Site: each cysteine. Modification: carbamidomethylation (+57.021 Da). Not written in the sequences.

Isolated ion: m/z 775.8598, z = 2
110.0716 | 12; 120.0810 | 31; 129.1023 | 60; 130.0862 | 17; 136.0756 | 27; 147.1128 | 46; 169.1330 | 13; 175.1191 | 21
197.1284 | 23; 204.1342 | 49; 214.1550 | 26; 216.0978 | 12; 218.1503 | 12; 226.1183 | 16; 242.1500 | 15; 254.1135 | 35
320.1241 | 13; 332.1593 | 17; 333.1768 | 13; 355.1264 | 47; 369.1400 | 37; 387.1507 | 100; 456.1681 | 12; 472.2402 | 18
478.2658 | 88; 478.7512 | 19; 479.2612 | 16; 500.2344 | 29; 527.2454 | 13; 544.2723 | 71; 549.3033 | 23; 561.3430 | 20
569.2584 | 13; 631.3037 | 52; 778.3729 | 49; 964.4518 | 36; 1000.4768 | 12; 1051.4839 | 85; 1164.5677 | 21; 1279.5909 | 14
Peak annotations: 387.1507 [b3], 1051.4839 [y9], 544.2723 [y5], 129.1023 [y1-H2O], 631.3037 [y6], 778.3729 [y7], 147.1128 [y1], 369.1400 [b3-H2O], 964.4518 [y8], 254.1135 [b2-H2O], 120.0810 [imm F], 500.2344 [b4], 1164.5677 [y10], 472.2402 [a4], 332.1593 [FSP internal], 130.0862 [y1-NH3], 1279.5909 [y11], 527.2454 [y5-NH3], 569.2584 [b5-H2O], 333.1768 [y3]
Proposed peptide: [Formyl]-DKDISWFSPNGEK [highly likely]
Monoisotopic mass: 1549.7049 Da
Mass error: +0.1 ppm
Bond coverage: 9 of 12
Protein: Neural cell adhesion molecule 1 (Ncam1, P13595)
Taxon: Mus musculus
Precursor neutral mass: 1549.705 Da
Residues the ladder does not order: D1-K2, P9-N10, G11-E12

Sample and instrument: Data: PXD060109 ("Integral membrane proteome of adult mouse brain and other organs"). Organism of origin: Mus musculus. The peptides come from proteins digested with trypsin.